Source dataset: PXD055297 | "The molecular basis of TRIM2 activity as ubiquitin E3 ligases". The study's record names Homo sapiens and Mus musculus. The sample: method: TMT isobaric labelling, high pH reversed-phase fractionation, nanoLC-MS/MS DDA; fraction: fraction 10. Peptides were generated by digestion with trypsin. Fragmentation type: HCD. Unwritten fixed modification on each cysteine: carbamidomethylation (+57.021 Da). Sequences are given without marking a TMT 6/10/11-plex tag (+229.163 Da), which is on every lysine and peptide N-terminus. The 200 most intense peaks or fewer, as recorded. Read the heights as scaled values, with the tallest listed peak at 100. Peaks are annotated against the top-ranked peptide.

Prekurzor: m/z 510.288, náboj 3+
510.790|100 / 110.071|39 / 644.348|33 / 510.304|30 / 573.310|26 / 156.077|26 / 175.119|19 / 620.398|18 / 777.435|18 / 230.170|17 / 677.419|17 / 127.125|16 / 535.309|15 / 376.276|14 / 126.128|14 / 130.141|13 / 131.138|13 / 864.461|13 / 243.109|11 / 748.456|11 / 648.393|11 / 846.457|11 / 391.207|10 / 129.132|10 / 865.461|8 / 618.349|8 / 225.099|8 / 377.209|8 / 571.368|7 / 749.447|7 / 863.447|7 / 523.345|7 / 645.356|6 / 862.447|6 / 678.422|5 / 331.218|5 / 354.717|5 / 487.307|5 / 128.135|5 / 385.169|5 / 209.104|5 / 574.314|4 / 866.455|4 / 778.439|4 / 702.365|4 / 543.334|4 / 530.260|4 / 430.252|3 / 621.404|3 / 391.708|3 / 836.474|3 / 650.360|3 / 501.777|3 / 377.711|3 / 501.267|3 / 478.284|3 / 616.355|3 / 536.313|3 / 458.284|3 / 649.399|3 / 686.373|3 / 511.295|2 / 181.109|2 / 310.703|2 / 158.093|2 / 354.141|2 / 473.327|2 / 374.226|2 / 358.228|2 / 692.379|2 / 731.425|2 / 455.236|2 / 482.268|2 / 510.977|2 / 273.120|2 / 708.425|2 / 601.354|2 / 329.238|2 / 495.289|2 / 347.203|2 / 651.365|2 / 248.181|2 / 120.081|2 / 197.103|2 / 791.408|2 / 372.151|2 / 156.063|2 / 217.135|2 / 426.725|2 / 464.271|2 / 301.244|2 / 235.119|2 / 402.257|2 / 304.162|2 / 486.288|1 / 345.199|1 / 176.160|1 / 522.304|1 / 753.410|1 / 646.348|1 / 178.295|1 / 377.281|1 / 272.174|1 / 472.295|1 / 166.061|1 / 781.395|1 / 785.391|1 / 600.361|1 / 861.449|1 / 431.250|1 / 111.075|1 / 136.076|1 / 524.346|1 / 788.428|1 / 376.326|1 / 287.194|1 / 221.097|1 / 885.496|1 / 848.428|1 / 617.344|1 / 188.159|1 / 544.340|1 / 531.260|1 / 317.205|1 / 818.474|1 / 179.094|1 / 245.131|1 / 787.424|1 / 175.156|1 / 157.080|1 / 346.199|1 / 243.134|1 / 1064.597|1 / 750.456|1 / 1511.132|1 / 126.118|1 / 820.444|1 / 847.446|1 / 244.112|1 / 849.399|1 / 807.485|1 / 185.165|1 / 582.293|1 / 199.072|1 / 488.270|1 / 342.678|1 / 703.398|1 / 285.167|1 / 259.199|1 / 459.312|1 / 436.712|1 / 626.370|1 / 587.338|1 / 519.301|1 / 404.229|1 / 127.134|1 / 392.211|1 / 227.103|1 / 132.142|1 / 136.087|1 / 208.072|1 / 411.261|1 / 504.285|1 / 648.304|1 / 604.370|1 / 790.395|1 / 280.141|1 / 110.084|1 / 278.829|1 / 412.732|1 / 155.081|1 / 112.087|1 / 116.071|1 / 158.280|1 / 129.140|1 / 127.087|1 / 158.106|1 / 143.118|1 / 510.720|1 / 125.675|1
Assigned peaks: 110.071 -> immonium H | 111.075 -> immonium H isotope | 120.081 -> immonium F | 126.118 -> reporter ion | 126.128 -> reporter ion | 127.125 -> reporter ion | 127.134 -> reporter ion | 128.135 -> reporter ion | 129.132 -> reporter ion | 129.140 -> reporter ion | 130.141 -> reporter ion | 131.138 -> reporter ion | 132.142 -> reporter ion isotope | 230.170 -> intact tag | 280.141 -> int(AHA) | 301.244 -> a1 | 310.703 -> y3^2 | 329.238 -> b1 | 376.276 -> y1 | 377.281 -> y1 isotope | 391.207 -> b5^2 | 391.708 -> b5^2 isotope | 392.211 -> b5^2 2nd isotope | 426.725 -> b6^2 | 455.236 -> b7^2 | 458.284 -> b2 | 504.285 -> prec-18^3 | 523.345 -> y2 | 524.346 -> y2 isotope | 573.310 -> b3 | 574.314 -> b3 isotope | 616.355 -> a4 | 620.398 -> y3 | 621.404 -> y3 isotope | 644.348 -> b4 | 645.356 -> b4 isotope | 677.419 -> y4 | 678.422 -> y4 isotope | 731.425 -> y5-17 | 748.456 -> y5
Candidate: VEDAHAGPFK (99%)
Calculated monoisotopic mass: 1527.8451 Da
From protein: N-acetylglucosamine-1-phosphotransferase subunits alpha/beta (Gnptab, Q69ZN6)
Protein positions: 191-200
Measured neutral mass: 1527.842 Da